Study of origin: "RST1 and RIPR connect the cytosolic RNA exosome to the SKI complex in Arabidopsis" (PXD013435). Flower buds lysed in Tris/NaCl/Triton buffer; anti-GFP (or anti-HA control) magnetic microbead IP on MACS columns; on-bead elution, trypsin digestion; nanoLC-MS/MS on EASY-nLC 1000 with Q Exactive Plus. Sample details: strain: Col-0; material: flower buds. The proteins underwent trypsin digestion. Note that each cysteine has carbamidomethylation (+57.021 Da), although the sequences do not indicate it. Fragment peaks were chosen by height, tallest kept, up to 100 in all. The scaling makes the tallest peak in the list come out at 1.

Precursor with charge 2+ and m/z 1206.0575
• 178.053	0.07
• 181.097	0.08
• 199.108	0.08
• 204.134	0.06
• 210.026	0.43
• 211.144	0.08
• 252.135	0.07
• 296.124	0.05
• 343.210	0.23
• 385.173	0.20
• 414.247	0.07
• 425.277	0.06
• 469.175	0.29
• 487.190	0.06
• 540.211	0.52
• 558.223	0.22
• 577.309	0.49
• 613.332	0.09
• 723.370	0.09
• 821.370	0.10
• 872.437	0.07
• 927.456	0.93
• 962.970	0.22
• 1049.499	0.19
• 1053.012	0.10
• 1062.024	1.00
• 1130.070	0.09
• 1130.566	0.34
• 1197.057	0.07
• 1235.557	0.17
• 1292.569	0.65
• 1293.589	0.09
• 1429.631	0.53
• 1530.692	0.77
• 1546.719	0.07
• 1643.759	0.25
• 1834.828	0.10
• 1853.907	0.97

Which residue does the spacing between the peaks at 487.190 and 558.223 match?
The gap equals 71.033 and corresponds to alanine (A), which has a residue mass of 71.037.

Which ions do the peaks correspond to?
343.210	y_3 +PAR
414.247	y_4 +A
577.309	y_5 +Y
821.370	y_7 +ED
1049.499	y_9 +VE
1235.557	y_11 +GE
1292.569	y_12 +G
1429.631	y_13 +H
1530.692	y_14 +T
1643.759	y_15 +L
1853.907	y_17 +PL
927.456	y_17^2
962.970	y_18^2 +A
1062.024	y_20^2 +PT
487.190	b_4
558.223	b_5 +A
1834.828	b_17
1053.012	y_20-H2O^2
469.175	b_4-H2O
540.211	b_5-H2O
1197.057	precursor-H2O^2
181.097	internal-PT-H2O
199.108	internal-PT
211.144	internal-PL
385.173	internal-DPTA
425.277	internal-PLLT

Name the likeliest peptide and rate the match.
[+42.0106]-MDPTAPLLTHGGEVEEDYAPAR, probability 99%